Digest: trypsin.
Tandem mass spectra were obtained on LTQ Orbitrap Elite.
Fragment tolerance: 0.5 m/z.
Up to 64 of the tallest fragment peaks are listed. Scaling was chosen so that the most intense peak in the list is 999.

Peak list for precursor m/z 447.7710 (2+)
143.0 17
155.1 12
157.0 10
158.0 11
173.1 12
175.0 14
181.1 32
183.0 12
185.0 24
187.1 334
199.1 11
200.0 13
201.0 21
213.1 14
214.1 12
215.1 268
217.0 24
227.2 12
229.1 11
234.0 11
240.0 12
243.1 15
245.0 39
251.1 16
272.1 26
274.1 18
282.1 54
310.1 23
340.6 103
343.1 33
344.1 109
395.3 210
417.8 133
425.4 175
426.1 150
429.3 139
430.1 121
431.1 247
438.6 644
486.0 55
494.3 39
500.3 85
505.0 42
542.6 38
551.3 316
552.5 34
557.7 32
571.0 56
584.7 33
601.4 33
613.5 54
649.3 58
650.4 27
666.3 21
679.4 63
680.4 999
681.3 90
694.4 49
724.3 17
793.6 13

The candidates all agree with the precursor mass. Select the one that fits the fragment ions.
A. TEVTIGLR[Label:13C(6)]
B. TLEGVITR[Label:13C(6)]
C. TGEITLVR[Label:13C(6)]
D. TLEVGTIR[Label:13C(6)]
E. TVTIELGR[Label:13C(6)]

B, sequence TLEGVITR[Label:13C(6)].

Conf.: confident, 99%
Peaks accounted for: 181.1 y1, 187.1 a2, 215.1 b2, 282.1 y2, 340.6 y6^2, 344.1 b3, 395.3 y3, 438.6 parent-18^2, 494.3 y4, 500.3 b5, 551.3 y5, 552.5 y5 iso1, 680.4 y6, 681.3 y6 iso1